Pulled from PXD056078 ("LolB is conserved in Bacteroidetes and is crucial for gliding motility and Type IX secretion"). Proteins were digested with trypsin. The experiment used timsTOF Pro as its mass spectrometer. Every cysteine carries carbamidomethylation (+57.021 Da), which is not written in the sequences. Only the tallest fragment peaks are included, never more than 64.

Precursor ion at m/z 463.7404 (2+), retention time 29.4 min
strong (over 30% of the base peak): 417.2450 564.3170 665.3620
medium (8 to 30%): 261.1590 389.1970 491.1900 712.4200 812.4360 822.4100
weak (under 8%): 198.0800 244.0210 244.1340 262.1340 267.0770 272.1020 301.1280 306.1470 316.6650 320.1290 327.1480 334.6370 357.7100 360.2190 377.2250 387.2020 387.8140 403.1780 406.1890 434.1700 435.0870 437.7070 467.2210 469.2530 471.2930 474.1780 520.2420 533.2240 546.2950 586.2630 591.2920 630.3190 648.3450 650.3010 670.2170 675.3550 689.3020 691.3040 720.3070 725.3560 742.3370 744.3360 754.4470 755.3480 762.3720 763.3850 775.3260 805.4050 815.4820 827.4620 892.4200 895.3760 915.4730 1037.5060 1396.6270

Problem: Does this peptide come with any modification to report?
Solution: No, there is none to report.

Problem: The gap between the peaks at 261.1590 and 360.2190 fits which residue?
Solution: Observed difference: 99.0600. Matching residue: valine (V). Residue mass: 99.0684.

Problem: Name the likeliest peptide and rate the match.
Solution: NFTFGVNK
Est. probability: 0.99

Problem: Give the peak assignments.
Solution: y6 at 665.36, y4 at 417.25, y5 at 564.32, y2 at 261.16, y7 at 812.44, y2-NH3 at 244.13, internal-TFG at 306.15, y6-NH3 at 648.35, y3 at 360.22, b7-H2O at 762.37

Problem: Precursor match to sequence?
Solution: The m/z should be 463.7402 in theory, so the error is +0.5 ppm.

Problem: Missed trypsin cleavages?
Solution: No missed sites.